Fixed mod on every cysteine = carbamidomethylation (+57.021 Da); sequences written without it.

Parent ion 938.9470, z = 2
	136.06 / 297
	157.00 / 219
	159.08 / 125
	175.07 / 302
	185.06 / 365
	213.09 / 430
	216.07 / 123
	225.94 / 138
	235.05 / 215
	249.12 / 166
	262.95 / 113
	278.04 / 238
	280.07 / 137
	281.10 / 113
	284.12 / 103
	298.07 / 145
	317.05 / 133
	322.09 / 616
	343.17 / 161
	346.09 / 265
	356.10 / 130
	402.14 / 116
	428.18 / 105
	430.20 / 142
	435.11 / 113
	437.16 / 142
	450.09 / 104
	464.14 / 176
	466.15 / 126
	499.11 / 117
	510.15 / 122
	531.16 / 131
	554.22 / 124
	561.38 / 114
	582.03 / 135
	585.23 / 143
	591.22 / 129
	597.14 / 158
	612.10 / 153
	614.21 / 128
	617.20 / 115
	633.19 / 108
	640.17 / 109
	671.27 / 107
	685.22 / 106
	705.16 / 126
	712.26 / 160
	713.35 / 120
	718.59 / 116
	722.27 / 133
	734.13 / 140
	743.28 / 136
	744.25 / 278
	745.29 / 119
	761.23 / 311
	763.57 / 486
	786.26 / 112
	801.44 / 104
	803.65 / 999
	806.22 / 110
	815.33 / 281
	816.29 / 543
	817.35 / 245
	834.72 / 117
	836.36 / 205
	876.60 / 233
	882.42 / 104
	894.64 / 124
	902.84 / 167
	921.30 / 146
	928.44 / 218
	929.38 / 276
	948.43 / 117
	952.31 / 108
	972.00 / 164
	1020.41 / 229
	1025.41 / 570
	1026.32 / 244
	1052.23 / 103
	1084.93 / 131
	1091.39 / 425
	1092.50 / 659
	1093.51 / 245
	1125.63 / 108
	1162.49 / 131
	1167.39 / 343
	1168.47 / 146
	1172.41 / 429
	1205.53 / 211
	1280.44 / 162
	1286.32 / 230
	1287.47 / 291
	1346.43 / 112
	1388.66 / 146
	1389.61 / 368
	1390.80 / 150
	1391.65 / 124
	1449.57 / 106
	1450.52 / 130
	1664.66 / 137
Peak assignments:
175.07	y1
322.09	y2
437.16	y3
712.26	y5
1025.41	y8
1172.41	y9
1449.57	y11
1664.66	y13
213.09	b2
428.18	b4
591.22	b5
705.16	b6
157.00	y1-18
185.06	a2
921.30	y7-17 or b8-18
136.06	imm Y
1026.32	y8+i
Peptide call: VITNYNFSPEQFDFR
Probability correct: 0.99
Modifications: none
Mass error: +0.2 ppm
Explained intensity: 23%
Cleavages seen: 9 of 14
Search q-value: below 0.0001
From protein: AlgX/AlgJ SGNH hydrolase-like domain-containing protein (Tery_1675, Q114X8)
Protein positions: 278-292
Species: Trichodesmium erythraeum

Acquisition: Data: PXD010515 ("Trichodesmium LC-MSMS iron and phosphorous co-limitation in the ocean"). Origin (species): Trichodesmium erythraeum IMS101. Recorded for this sample: strain: IMS101. Digestion was done with trypsin. The instrument used was Orbitrap Fusion. The fragment scans are low resolution (about ±0.5 m/z).